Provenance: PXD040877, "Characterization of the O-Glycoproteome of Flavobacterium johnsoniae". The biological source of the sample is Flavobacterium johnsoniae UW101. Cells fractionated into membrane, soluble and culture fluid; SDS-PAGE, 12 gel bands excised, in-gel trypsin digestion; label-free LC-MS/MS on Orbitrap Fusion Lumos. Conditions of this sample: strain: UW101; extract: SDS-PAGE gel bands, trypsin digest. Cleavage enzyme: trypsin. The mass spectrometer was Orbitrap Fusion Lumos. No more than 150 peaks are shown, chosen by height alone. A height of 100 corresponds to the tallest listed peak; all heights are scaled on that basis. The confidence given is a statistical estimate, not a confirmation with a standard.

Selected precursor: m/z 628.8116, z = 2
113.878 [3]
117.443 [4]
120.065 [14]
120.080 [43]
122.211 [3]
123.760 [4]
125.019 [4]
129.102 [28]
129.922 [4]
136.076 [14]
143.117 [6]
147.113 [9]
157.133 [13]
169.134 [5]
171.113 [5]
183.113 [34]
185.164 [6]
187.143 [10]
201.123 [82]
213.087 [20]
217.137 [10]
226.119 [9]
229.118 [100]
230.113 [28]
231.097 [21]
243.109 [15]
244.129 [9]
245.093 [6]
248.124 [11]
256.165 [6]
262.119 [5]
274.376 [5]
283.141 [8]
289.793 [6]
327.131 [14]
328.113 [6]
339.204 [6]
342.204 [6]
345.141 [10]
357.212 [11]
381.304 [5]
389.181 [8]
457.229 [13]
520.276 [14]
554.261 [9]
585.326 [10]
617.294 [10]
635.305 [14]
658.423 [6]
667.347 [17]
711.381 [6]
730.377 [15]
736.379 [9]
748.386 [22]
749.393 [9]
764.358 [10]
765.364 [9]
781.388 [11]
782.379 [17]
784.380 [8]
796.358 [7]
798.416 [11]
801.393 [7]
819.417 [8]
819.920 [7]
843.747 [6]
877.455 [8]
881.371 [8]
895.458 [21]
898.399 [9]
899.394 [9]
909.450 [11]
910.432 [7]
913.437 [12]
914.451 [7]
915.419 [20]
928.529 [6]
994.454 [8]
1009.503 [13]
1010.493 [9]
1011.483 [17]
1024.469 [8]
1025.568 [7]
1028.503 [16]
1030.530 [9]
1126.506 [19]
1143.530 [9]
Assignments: 120.065 [y1]; 248.124 [y2]; 915.419 [y7]; 1028.503 [y8]; 1143.530 [y9]; 229.118 [b2]; 342.204 [b3]; 457.229 [b4]; 585.326 [b5]; 748.386 [b6]; 895.458 [b7]; 1009.503 [b8]; 230.113 [y2-H2O]; 231.097 [y2-NH3]; 345.141 [y3-NH3]; 782.379 [y6-H2O]; 898.399 [y7-NH3]; 1010.493 [y8-H2O]; 1011.483 [y8-NH3]; 1126.506 [y9-NH3]; 730.377 [b6-H2O]; 877.455 [b7-H2O]; 201.123 [a2]; 243.109 [int(NQ)]; 244.129 [int(DK)]; 262.119 [int(FN)]; 357.212 [int(LDK)]; 520.276 [int(LDKY)]; 554.261 [int(DKYF)]; 120.080 [imm. F]; 136.076 [imm. Y]; 749.393 [b6+i]
Proposed sequence: LDLDKYFNQT, very strong
Modifications: none
Chemical formula: C57H85N13O19
Share of listed intensity explained: 56%
Backbone bonds with an ion: 9 of 9
Source protein: Hypothetical lipoprotein (Fjoh_1394, A5FK45)
Taxon: Flavobacterium johnsoniae
Neutral mass: 1255.609 Da
Stretches of unproven order: none